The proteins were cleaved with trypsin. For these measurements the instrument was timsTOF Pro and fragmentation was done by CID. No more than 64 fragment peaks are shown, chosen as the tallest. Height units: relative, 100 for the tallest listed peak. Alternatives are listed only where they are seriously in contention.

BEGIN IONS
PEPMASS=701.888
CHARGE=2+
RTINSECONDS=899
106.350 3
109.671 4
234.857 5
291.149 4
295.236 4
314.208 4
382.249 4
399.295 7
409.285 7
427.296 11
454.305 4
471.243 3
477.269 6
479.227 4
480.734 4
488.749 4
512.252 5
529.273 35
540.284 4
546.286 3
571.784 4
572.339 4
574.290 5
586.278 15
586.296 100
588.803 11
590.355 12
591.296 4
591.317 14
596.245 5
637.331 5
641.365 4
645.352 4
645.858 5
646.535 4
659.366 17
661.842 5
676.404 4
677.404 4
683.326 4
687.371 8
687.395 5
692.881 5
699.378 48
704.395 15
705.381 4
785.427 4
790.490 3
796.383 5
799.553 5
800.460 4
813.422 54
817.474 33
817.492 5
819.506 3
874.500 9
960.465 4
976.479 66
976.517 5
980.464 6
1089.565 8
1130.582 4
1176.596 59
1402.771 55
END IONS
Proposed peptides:
- IISLYNIGPAAS(fo)R | 85%
Elemental formula: C63H103N17O19
Share of listed intensity explained: 76%
Bond coverage: 8 of 12
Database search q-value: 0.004
Peaks accounted for:
314.208: b3
399.295: a4
409.285: b4-H2O
427.296: b4
477.269: int(ISLY)
488.749: y9²⁺
512.252: y5-NH3
529.273: y5
572.339: b5-H2O
586.296: y6
588.803: y11²⁺
590.355: b5
645.352: y12²⁺
645.858: y12²⁺ 13C
676.404: a6
687.371: b6-NH3
692.881: parent-H2O²⁺
699.378: y7
704.395: b6
796.383: y8-NH3
800.460: b7-NH3
813.422: y8
817.474: b7
874.500: b8
976.479: y9
1089.565: y10
1176.596: y11
1402.771: parent